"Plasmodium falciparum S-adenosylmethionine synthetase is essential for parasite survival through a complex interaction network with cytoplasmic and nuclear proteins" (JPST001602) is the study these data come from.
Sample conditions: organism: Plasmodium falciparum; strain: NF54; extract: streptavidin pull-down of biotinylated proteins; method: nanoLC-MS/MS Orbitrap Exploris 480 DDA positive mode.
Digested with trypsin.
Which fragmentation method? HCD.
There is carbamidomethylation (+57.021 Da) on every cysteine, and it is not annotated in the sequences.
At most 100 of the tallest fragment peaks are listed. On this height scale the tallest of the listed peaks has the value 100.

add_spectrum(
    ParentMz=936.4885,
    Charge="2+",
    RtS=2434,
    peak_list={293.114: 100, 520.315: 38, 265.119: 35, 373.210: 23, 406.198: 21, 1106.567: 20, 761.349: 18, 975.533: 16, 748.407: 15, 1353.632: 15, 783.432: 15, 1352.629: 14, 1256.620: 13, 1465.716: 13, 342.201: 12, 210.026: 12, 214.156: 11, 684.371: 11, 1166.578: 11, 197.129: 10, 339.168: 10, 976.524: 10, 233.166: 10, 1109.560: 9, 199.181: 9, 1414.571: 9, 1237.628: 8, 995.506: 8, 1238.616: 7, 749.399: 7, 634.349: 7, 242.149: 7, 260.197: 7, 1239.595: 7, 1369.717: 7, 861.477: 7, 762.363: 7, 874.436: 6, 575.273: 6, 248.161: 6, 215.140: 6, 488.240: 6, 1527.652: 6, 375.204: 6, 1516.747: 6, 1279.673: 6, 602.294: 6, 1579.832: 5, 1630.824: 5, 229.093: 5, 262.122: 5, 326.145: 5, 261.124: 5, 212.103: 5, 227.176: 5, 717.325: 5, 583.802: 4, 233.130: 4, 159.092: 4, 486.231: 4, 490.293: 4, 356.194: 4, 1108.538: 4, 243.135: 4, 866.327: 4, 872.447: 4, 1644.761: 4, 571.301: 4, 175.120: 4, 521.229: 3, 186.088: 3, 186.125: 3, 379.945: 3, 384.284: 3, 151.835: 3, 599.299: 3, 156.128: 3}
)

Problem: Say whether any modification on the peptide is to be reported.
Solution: No, none to report.

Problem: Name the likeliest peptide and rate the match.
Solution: {"QINFIFDNNYLEITK": "90%"}

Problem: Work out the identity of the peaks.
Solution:
248.161,y2+
490.293,y4+
1109.560,y9+
1256.620,y10+
1369.717,y11+
1516.747,y12+
1630.824,y13+
872.447,y14++
242.149,b2+
356.194,b3+
749.399,y6-NH3+
976.524,y8-H2O+
1238.616,y10-H2O+
1239.595,y10-NH3+
339.168,b3-NH3+
486.231,b4-NH3+
214.156,a2+
Likely also present: YEILDMMNINNPYIK [z=2] - y2+ 260.197, b2+ 293.114, b3+ 406.198, y4+ 520.315, y6+ 748.407, y8+ 975.533, y9+ 1106.567, y12+ 1465.716